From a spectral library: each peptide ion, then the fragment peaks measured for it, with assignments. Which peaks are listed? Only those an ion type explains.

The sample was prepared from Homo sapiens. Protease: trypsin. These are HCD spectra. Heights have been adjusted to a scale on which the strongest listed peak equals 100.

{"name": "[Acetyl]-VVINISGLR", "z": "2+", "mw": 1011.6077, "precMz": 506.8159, "peaks": [[175.122, 8, "y1+"], [228.138, 11, "internal IN"], [241.158, 21, "b2+"], [326.248, 5, "a3+"], [345.228, 9, "y3+"], [354.242, 7, "b3+"], [432.261, 29, "y4+"], [545.347, 29, "y5+"], [642.366, 8, "y6-NH3+"], [659.392, 100, "y6+"], [755.451, 8, "y7-NH3+"], [772.481, 30, "y7+"]]}
Conf.: very high

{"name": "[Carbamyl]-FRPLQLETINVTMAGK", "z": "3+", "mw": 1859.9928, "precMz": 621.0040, "peaks": [[101.071, 26, "imm Q"], [102.055, 34, "imm E"], [120.081, 36, "imm F"], [129.065, 7, "internal AG"], [129.102, 29, "y1-H2O+"], [130.086, 10, "y1-NH3+"], [147.113, 19, "y1+"], [163.086, 10, "a1+"], [183.148, 5, "internal PL-CO"], [186.123, 12, "y2-H2O+"], [187.143, 20, "internal TI-CO"], [191.081, 7, "b1+"], [197.127, 5, "internal TI-H2O"], [200.139, 8, "internal IN-CO"], [201.122, 6, "internal VT"], [204.134, 22, "y2+"], [211.143, 5, "internal PL"], [214.118, 14, "internal NV"], [215.139, 15, "internal TI"], [228.134, 17, "internal IN"], [242.149, 7, "internal LQ"], [243.133, 16, "internal LE"], [258.143, 8, "y3-NH3+"], [275.170, 28, "y3+"], [297.153, 5, "internal NVT-H2O"], [315.164, 5, "internal NVT"], [339.201, 6, "internal PLQ"], [343.193, 21, "b5++"], [347.182, 34, "b2+"], [399.733, 9, "b6++"], [406.212, 26, "y4+"], [505.770, 6, "b8-H2O++"], [507.258, 52, "y5+"], [514.781, 9, "b8++"], [557.319, 43, "b4+"], [606.327, 27, "y6+"], [685.377, 100, "b5+"], [703.345, 12, "y7-NH3+"], [720.369, 87, "y7+"], [798.462, 43, "b6+"], [927.504, 35, "b7+"], [934.501, 40, "y9+"], [1010.539, 22, "b8-H2O+"], [1028.549, 28, "b8+"], [1045.537, 8, "y10-H2O+"], [1063.546, 14, "y10+"]]}
Conf.: very high

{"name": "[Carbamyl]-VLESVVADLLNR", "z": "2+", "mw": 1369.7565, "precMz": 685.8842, "peaks": [[102.055, 9, "imm E"], [115.087, 24, "a1+"], [143.081, 45, "b1+"], [143.118, 4, "internal VA-CO"], [159.112, 5, "internal SV-CO"], [169.097, 3, "internal SV-H2O"], [171.112, 3, "internal VA"], [175.119, 16, "y1+"], [187.071, 6, "internal AD"], [187.107, 4, "internal SV"], [199.180, 5, "internal LL-CO"], [201.123, 8, "internal DL-CO"], [215.139, 9, "internal LE-CO"], [225.123, 7, "internal LE-H2O"], [227.175, 4, "internal LL"], [228.133, 7, "internal LN"], [228.169, 4, "a2+"], [229.117, 6, "internal DL"], [243.133, 27, "internal LE"], [256.165, 54, "b2+"], [272.133, 4, "y2-NH3+"], [289.161, 20, "y2+"], [300.155, 3, "internal ADL"], [312.154, 24, "internal LES-H2O"], [330.164, 11, "internal LES"], [342.202, 6, "internal DLL"], [385.207, 28, "b3+"], [402.246, 12, "y3+"], [429.234, 3, "internal LESV"], [454.228, 49, "b4-H2O+"], [472.237, 12, "b4+"], [515.329, 29, "y4+"], [553.297, 36, "b5-H2O+"], [571.309, 10, "b5+"], [630.355, 31, "y5+"], [670.376, 7, "b6+"], [701.392, 60, "y6+"], [800.460, 100, "y7+"], [899.530, 24, "y8+"], [986.562, 50, "y9+"], [1097.583, 5, "y10-H2O+"], [1115.603, 21, "y10+"], [1228.687, 11, "y11+"]]}
Conf.: very high